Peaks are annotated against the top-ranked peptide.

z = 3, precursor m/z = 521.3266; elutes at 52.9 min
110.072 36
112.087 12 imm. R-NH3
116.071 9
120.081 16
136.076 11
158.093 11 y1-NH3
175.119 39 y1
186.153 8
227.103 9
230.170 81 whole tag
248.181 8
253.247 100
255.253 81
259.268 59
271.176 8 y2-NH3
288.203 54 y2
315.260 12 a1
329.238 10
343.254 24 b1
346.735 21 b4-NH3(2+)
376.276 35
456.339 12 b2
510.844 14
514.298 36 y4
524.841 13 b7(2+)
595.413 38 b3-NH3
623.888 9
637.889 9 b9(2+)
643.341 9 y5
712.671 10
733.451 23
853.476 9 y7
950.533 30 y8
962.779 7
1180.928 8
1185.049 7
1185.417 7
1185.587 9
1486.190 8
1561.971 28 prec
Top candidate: (tmt)-LIRPPLEPEIR 0.99
Theoretical neutral mass: 1560.9555 Da; Precursor mass error: +1.6 ppm; Intensity explained: 48%; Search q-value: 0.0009; From protein: Cupin type-1 domain-containing protein (KIW84_032049, A0A9D4XTC5); Measured neutral mass: 1560.958 Da

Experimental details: Sample species: Lathyrus oleraceus subsp. oleraceus. Recorded for this sample: material: seed protein isolate. Peptides were produced with trypsin as the protease. The peptides were measured on Q Exactive.